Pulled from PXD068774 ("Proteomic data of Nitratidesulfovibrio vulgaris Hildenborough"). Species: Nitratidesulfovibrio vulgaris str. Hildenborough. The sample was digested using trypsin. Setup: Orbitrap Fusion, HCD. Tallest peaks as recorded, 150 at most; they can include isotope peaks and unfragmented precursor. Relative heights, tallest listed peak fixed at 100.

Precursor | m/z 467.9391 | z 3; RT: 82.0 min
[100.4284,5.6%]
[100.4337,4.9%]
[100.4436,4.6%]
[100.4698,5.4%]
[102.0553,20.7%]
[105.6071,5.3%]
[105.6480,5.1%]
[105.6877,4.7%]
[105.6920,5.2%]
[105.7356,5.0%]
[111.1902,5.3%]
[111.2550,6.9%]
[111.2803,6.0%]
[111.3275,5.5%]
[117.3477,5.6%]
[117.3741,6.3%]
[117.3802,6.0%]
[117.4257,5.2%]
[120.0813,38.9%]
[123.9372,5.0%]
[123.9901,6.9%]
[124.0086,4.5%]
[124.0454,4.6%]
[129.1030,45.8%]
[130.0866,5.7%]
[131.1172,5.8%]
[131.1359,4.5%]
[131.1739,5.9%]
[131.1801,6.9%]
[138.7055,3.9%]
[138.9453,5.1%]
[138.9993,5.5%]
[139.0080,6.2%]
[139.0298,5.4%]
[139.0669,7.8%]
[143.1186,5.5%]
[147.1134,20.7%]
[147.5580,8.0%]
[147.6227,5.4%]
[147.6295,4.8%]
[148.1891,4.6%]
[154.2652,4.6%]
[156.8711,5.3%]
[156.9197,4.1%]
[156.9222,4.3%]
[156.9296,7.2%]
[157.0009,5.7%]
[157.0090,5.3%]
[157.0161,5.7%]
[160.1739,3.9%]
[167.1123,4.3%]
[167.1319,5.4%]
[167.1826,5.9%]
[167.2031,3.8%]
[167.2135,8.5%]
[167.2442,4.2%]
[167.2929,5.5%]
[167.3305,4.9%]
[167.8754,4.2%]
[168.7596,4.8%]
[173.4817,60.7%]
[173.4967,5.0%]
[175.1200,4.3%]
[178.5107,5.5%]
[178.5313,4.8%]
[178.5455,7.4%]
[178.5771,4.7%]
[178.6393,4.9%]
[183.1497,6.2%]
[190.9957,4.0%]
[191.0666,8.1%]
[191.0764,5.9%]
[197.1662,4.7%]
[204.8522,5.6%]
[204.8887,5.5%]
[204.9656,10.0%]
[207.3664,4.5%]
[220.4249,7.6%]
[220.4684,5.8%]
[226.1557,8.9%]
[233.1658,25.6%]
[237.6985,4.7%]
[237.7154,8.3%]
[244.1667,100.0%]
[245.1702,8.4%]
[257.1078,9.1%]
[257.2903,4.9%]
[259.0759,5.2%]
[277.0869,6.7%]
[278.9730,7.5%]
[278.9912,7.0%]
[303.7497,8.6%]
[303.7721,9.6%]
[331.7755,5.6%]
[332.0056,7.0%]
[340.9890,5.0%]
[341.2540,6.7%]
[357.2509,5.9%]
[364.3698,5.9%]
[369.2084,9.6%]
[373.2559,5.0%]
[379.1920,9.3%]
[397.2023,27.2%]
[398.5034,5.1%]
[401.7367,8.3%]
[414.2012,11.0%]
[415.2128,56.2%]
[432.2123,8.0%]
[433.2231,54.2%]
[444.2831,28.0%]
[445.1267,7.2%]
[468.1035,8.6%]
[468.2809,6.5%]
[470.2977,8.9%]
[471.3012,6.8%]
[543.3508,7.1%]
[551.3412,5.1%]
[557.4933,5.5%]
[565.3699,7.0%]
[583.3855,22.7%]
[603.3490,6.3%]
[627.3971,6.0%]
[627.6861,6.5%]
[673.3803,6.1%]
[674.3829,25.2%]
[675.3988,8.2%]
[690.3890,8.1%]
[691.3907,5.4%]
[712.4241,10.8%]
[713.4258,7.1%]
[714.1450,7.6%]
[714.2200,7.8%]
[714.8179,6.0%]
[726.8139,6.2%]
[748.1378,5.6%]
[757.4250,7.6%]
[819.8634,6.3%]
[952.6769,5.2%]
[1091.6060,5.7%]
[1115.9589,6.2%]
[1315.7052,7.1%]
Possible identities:
1. KLVELEM[+15.9949]VSLPK - high, 99%
PTMs: oxidation on M7
Molecular formula: C63H112N14O19S
Calculated mass: 1400.7949 Da
Mass error: +0.4 ppm
Share of listed intensity explained: 25%
Bonds covered: 9 of 11
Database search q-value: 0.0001
Precursor neutral mass: 1400.795 Da
What each peak is: 147.1134 is y_1 | 244.1667 is y_2 | 357.2509 is y_3 | 444.2831 is y_4 | 543.3508 is y_5 | 690.3890 is y_6 | 341.2540 is b_3 | 470.2977 is b_4 | 583.3855 is b_5 | 712.4241 is b_6 | 129.1030 is y_1-H2O | 130.0866 is y_1-NH3 | 226.1557 is y_2-H2O | 565.3699 is b_5-H2O | 102.0553 is Imm-E | 245.1702 is y_2+i | 691.3907 is y_6+i | 713.4258 is b_6+i